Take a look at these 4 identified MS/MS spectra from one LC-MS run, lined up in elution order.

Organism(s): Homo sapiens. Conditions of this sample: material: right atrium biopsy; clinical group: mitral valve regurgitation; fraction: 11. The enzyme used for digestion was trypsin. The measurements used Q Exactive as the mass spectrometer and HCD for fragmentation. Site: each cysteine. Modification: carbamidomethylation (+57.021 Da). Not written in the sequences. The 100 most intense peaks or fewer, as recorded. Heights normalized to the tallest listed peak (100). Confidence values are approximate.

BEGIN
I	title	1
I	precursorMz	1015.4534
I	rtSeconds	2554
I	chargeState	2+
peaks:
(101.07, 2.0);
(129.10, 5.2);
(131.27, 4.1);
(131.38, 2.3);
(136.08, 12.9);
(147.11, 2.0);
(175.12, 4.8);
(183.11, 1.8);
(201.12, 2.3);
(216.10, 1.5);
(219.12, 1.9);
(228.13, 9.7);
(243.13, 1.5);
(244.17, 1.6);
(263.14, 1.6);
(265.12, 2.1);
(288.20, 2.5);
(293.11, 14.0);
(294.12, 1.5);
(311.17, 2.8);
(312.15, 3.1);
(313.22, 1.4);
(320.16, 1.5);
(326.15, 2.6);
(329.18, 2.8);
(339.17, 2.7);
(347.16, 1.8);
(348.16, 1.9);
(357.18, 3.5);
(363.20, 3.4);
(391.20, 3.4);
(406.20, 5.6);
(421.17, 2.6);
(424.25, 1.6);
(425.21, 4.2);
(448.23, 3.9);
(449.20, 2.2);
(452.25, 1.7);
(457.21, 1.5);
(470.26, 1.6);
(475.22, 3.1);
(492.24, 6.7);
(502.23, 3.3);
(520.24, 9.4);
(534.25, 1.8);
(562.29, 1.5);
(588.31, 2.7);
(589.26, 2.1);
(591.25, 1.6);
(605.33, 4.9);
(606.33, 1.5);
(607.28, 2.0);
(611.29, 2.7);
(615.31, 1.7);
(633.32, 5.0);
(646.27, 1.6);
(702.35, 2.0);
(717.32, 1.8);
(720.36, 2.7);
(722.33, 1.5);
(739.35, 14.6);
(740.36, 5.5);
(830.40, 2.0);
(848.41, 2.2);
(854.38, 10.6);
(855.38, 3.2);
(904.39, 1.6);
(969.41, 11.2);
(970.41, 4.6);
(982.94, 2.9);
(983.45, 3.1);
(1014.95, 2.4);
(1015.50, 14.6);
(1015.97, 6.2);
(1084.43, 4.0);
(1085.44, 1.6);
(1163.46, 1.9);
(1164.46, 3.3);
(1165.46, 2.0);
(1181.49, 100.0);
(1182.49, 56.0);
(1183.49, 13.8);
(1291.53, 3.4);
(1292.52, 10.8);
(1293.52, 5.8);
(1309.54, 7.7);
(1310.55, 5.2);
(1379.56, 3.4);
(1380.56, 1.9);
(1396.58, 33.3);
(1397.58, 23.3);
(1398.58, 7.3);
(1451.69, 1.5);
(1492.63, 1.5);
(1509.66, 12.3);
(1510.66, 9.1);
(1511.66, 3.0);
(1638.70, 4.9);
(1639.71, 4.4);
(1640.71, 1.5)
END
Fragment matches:
175.12: y1
288.20: y2
448.23: y3
611.29: y4
739.35: y5
854.38: y6
969.41: y7
1084.43: y8
1181.49: y9
591.25: y9^2
1309.54: y10
1396.58: y11
1509.66: y12
1638.70: y13
228.13: b3
391.20: b4
520.24: b5
633.32: b6
720.36: b7
848.41: b8
722.33: y5-NH3
1164.46: y9-NH3
1291.53: y10-H2O
1292.52: y10-NH3
646.27: y10-H2O^2
1379.56: y11-NH3
1492.63: y12-NH3
502.23: b5-H2O
615.31: b6-H2O
702.35: b7-H2O
830.40: b8-H2O
101.07: a2
363.20: a4
492.24: a5
605.33: a6
1014.95: parent^2
183.11: int. LS-H2O
201.12: int. LS
216.10: int. SQ
243.13: int. EL
263.14: int. VY
265.12: int. YE-CO
293.11: int. YE
311.17: int. LSQ-H2O
320.16: int. GVY
329.18: int. LSQ
406.20: int. YEL
449.20: int. GVYE
136.08: imm Y
294.12: int. YE M+1
606.33: a6 M+1
740.36: y5 M+1
855.38: y6 M+1
970.41: y7 M+1
1085.44: y8 M+1
1165.46: y9-NH3 M+1
1182.49: y9 M+1
1183.49: y9 M+2
1293.52: y10-NH3 M+1
1310.55: y10 M+1
1380.56: y11-NH3 M+1
1397.58: y11 M+1
1398.58: y11 M+2
1510.66: y12 M+1
1511.66: y12 M+2
1639.71: y13 M+1
1640.71: y13 M+2
Candidate peptides: {"AGVYELSQPDDDQYCLR isolated at M+1": "99%"}
PTMs: only the fixed ones | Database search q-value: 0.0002 | Protein: Striated muscle preferentially expressed protein kinase (SPEG, Q15772) | Residues: 1434-1450

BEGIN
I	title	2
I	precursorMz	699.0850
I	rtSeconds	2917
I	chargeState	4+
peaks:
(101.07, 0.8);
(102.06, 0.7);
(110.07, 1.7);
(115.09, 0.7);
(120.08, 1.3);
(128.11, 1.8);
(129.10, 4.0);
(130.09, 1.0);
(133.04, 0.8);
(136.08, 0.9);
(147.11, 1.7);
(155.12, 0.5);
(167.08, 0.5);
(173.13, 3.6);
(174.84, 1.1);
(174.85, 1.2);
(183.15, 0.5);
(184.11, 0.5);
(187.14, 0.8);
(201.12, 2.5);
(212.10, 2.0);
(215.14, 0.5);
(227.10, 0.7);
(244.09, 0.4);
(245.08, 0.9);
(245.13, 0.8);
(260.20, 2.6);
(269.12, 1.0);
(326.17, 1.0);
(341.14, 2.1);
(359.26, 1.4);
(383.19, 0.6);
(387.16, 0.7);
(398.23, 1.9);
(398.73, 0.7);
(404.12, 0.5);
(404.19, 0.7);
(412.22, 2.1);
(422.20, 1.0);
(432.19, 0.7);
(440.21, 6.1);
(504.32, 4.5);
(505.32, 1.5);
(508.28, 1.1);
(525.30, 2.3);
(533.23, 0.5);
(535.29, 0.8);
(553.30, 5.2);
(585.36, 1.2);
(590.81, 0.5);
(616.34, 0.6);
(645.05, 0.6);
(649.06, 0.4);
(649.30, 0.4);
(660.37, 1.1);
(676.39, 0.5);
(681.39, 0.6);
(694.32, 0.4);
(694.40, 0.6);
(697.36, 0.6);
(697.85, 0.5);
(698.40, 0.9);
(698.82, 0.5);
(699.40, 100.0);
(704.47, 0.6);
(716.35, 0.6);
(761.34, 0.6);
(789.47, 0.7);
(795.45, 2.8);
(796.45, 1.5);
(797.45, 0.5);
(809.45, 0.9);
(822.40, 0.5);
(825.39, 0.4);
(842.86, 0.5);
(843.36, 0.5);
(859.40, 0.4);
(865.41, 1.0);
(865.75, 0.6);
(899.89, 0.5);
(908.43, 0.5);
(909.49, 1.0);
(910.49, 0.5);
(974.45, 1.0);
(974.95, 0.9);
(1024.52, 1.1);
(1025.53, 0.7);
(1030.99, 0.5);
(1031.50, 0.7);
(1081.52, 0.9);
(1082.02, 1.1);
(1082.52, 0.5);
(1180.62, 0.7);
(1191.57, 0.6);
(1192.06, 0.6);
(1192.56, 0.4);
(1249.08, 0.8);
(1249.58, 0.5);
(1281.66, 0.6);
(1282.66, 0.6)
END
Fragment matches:
147.11: y1
260.20: y2
504.32: y4
795.45: y7
398.23: y7^2
909.49: y8
1024.52: y9
1180.62: y11
590.81: y11^2
1281.66: y12
508.28: y14^3
974.45: y17^2
1030.99: y18^2
1081.52: y19^2
1191.57: y21^2
649.06: y23^4
201.12: b2
412.22: b4
129.10: y1-H2O
130.09: y1-NH3
553.30: y10-H2O^2
173.13: a2
269.12: int. PNG
432.19: int. PNGY
533.23: int. PNGYT
101.07: imm Q
110.07: imm H
120.08: imm F
133.04: imm C(cam)
136.08: imm Y
398.73: y7^2 M+1
505.32: y4 M+1
649.30: y23^4 M+1
796.45: y7 M+1
797.45: y7 M+2
910.49: y8 M+1
974.95: y17^2 M+1
1025.53: y9 M+1
1082.02: y19^2 M+1
1082.52: y19^2 M+2
1282.66: y12 M+1
Candidate peptides: {"VTPNGYTLDQCIQTGVDNPGHPFIK and a sodium ion in place of a proton (+21.982 Da), position not fixed by the fragments": "90%"}
Protein: Creatine kinase S-type, mitochondrial (CKMT2, P17540) | Residues: 80-104

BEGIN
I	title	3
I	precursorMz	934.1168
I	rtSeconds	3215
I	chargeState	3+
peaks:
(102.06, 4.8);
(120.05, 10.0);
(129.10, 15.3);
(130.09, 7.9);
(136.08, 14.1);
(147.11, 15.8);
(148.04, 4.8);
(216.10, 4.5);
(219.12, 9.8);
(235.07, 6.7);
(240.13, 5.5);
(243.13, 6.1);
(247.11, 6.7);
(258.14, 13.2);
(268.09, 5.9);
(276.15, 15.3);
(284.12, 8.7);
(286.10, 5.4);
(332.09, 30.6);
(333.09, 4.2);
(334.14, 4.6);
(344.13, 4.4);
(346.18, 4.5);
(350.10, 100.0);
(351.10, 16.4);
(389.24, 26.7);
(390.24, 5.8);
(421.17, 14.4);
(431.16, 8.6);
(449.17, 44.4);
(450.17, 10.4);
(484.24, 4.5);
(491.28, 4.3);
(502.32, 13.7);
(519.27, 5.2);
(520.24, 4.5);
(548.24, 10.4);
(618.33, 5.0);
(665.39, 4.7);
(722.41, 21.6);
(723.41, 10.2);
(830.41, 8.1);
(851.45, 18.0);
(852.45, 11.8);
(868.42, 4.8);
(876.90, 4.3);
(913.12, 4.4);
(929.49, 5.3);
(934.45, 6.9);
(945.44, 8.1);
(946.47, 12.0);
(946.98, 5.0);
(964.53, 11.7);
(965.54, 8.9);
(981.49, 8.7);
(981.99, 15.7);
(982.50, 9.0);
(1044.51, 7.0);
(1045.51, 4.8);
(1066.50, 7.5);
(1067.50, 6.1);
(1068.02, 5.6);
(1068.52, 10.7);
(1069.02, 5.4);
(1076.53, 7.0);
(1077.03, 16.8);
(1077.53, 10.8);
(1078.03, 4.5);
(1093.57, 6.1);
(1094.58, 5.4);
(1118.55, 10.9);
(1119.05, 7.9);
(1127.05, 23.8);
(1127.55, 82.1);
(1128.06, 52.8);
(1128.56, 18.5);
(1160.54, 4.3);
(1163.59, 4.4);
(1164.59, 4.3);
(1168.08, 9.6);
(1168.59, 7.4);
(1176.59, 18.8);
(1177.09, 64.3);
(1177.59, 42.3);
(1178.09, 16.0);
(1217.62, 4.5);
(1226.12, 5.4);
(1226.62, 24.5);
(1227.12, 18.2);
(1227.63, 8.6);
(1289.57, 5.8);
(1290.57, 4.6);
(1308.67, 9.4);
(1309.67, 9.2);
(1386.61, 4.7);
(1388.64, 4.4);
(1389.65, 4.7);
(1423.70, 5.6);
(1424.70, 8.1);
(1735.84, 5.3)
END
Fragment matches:
147.11: y1
276.15: y2
389.24: y3
502.32: y4
665.39: y5
722.41: y6
851.45: y7
964.53: y8
1093.57: y9
1308.67: y12
1423.70: y13
981.49: y18^2
1076.53: y19^2
1127.05: y20^2
1176.59: y21^2
1226.12: y22^2
350.10: b3
449.17: b4
548.24: b5
1066.50: b9
129.10: y1-H2O
130.09: y1-NH3
258.14: y2-H2O
1068.02: y19-NH3^2
1118.55: y20-NH3^2
1168.08: y21-NH3^2
286.10: b3-CH4SO
332.09: b3-H2O
431.16: b4-H2O
484.24: b5-CH4SO
421.17: a4
520.24: a5
216.10: int. GGT
219.12: int. M[+15.9949]V-CO
235.07: int. SM[+15.9949]
243.13: int. EI
247.11: int. M[+15.9949]V
334.14: int. SM[+15.9949]V
346.18: int. M[+15.9949]VV
519.27: int. TW[+3.9949]AR
102.06: imm E
136.08: imm Y
333.09: b3-H2O M+1
351.10: b3 M+1
390.24: y3 M+1
450.17: b4 M+1
723.41: y6 M+1
852.45: y7 M+1
965.54: y8 M+1
981.99: y18^2 M+1
982.50: y18^2 M+2
1067.50: b9 M+1
1068.52: y19-NH3^2 M+1
1069.02: y19-NH3^2 M+2
1077.03: y19^2 M+1
1077.53: y19^2 M+2
1078.03: y19^2 M+3
1094.58: y9 M+1
1119.05: y20-NH3^2 M+1
1168.59: y21-NH3^2 M+1
1309.67: y12 M+1
1424.70: y13 M+1
Candidate peptides: {"DSM[+15.9949]VVTW[+3.9949]ARPVDDGGTEIEGYILEK": "90%"}
PTMs: oxidation on M3 and oxidation to kynurenine on W7 | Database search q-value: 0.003 | Protein: Titin (TTN, Q8WZ42) | Residues: 25843-25867

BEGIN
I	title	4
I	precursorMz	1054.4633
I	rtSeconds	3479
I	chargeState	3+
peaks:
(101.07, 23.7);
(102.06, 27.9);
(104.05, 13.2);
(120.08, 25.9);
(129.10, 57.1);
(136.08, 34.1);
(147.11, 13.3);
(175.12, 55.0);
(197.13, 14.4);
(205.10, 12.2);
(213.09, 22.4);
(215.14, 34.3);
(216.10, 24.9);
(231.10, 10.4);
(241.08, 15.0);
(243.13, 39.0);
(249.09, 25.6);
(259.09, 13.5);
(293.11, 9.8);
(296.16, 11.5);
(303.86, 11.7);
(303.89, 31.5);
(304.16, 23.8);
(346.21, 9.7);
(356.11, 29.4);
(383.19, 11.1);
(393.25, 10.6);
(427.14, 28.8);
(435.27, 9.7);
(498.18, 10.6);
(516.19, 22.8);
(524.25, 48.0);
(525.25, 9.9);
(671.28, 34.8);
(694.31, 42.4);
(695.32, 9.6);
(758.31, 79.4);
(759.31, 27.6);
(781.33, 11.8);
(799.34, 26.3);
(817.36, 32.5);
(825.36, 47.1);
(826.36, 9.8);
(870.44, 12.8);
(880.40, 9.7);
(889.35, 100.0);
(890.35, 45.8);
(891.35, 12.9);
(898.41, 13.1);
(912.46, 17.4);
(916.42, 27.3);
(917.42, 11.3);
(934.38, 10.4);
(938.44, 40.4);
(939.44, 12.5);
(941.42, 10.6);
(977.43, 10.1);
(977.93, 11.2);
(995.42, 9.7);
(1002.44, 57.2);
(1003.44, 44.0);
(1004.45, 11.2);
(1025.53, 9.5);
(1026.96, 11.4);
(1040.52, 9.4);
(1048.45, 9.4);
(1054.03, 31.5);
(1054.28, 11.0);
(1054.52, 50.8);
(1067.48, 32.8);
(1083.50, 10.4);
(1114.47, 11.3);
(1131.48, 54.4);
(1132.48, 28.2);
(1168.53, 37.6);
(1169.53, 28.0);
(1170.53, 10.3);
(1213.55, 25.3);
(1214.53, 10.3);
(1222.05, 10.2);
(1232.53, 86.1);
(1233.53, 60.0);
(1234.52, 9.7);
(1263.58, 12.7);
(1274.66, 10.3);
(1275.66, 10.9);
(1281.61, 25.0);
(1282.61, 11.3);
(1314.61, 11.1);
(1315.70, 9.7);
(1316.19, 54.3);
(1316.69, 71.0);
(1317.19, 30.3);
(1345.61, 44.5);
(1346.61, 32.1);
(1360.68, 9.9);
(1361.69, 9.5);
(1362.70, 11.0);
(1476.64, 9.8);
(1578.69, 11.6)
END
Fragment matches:
175.12: y1
304.16: y2
524.25: y4
671.28: y5
758.31: y6
889.35: y7
1002.44: y8
1131.48: y9
1232.53: y10
1345.61: y11
1476.64: y12
259.09: b2
516.19: b5
817.36: b8
916.42: b9
694.31: y6-CH4SO
825.36: y7-CH4SO
938.44: y8-CH4SO
1067.48: y9-CH4SO
1168.53: y10-CH4SO
1281.61: y11-CH4SO
241.08: b2-H2O
356.11: b3-H2O
427.14: b4-H2O
498.18: b5-H2O
799.34: b8-H2O
898.41: b9-H2O
102.06: a1
231.10: a2
197.13: int. TL-H2O
215.14: int. TL
243.13: int. EI
293.11: int. EY
104.05: imm M
136.08: imm Y
525.25: y4 M+1
695.32: y6-CH4SO M+1
759.31: y6 M+1
826.36: y7-CH4SO M+1
890.35: y7 M+1
891.35: y7 M+2
917.42: b9 M+1
939.44: y8-CH4SO M+1
1003.44: y8 M+1
1004.45: y8 M+2
1132.48: y9 M+1
1169.53: y10-CH4SO M+1
1170.53: y10-CH4SO M+2
1233.53: y10 M+1
1234.52: y10 M+2
1282.61: y11-CH4SO M+1
1346.61: y11 M+1
Candidate peptides: {"EEDAASTLVTGSEYETMLTEIMSM[+15.9949]GYER isolated at M+2": "99%"}
PTMs: oxidation on M24 | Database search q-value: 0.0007 | Protein: UV excision repair protein RAD23 homolog A (RAD23A, P54725) | Residues: 150-177